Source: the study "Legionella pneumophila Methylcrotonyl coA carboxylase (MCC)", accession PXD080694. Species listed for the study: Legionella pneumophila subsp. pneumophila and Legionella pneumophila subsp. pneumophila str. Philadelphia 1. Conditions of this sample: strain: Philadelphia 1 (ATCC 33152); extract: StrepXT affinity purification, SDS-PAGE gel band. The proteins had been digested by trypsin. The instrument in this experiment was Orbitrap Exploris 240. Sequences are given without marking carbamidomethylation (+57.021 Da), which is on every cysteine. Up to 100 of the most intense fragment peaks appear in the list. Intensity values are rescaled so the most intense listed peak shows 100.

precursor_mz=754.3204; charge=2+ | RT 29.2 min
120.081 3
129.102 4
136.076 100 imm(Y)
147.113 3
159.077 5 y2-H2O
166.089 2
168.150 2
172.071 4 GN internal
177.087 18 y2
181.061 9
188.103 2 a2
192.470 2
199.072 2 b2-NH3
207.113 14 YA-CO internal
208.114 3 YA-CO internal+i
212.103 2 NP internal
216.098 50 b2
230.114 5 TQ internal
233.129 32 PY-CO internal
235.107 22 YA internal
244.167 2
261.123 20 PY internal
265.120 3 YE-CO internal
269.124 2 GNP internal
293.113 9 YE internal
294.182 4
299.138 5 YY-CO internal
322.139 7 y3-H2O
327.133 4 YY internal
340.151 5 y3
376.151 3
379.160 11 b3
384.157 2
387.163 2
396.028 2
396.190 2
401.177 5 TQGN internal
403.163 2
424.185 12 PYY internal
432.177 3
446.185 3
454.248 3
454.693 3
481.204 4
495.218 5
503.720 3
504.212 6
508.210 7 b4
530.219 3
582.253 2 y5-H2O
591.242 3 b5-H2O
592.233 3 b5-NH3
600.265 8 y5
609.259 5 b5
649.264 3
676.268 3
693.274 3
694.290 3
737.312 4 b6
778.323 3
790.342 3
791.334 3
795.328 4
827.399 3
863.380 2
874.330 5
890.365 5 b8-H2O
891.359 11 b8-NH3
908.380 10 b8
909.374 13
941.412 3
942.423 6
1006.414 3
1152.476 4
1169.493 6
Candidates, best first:
1) SQYETQGNPYYAS	99%
Molecular formula: C66H90N16O25
Calculated mass: 1506.6263 Da
Matched intensity: 73%
Cleavages seen: 8 of 12
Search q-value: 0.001
Source protein: Propionyl CoA carboxylase beta subunit (lpg1827, Q5ZUH1)
Organism: Legionella pneumophila
Precursor neutral mass: 1506.626 Da
Peptide ends: one end was not made by the enzyme
Order taken from the database: S1-Q2, G7-N8, P9-Y10, A12-S13